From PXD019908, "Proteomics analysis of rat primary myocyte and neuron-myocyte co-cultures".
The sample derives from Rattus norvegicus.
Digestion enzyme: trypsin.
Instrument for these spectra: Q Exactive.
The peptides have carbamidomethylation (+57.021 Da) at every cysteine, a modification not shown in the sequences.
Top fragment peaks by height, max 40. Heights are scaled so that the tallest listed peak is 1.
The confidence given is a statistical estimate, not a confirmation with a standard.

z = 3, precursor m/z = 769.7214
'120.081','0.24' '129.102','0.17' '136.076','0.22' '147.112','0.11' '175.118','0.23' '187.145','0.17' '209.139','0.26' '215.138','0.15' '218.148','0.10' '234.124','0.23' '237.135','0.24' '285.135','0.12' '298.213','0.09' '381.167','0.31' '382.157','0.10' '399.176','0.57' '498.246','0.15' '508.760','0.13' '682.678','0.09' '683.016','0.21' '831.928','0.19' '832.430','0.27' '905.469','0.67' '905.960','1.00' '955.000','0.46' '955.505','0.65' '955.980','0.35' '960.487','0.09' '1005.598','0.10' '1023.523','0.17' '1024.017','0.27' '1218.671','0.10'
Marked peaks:
175.118,y1
508.760,y9^2+
831.928,y14^2+
905.469,y15^2+
955.000,y16^2+
1023.523,y17^2+
399.176,b3
498.246,b4
381.167,b3-H2O
382.157,b3-NH3
234.124,a2
209.139,int HV-CO
237.135,int HV
285.135,int FH
120.081,imm. F
136.076,imm. Y
832.430,y14^2+ isotope
955.505,y16^2+ isotope
1024.017,y17^2+ isotope
Shortlist:
  NFHVFYQLLEGGEEEALRR (confidence 90%)
Modifications: none
Monoisotopic mass: 2306.1444 Da
Precursor error: -0.9 ppm
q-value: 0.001
From protein: Unconventional myosin-Ic (Myo1c, Q63355)
Position in protein: 217-235
Organism: Rattus norvegicus
Stretches of unproven order: N1-F2, Y6-E10, G11-R18